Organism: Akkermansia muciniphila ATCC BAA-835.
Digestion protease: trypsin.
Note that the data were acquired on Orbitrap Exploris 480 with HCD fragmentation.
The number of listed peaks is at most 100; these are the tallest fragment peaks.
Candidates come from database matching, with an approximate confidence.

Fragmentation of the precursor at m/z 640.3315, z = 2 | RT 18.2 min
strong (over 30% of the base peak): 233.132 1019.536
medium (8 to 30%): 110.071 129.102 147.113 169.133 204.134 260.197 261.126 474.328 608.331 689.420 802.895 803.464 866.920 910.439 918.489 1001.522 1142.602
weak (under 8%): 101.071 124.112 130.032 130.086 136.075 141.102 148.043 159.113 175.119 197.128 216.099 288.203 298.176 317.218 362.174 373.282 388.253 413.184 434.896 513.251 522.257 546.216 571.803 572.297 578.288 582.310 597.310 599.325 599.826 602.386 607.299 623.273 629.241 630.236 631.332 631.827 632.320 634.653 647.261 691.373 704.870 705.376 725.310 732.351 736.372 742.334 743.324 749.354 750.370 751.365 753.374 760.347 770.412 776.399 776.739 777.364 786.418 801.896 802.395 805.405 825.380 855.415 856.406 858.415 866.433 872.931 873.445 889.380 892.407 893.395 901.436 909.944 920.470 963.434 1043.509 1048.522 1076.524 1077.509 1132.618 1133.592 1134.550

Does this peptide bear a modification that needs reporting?
Yes - oxidation on M1.

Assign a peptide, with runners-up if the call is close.
M(+15.99)ITDNSQTILK, 99%

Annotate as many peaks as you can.
147.11 [y1] | 260.20 [y2] | 373.28 [y3] | 474.33 [y4] | 602.39 [y5] | 689.42 [y6] | 803.46 [y7] | 918.49 [y8] | 1019.54 [y9] | 1132.62 [y10] | 261.13 [b2] | 362.17 [b3] | 129.10 [y1-H2O] | 130.09 [y1-NH3] | 1001.52 [y9-H2O] | 197.13 [b2-CH4SO] | 298.18 [b3-CH4SO] | 742.33 [b7-CH4SO] | 889.38 [b8-H2O] | 233.13 [a2] | 608.33 [prec-CH4SO++] | 631.33 [prec-H2O++] | 216.10 [internal-SQ] | 101.07 [Q immonium]
Likely co-fragmented peptide: YRTPNMEALGK, 2+, precursor 640.33. Ions: 204.13 [y2] | 317.22 [y3] | 388.25 [y4] | 963.43 [b8] | 1076.52 [b9]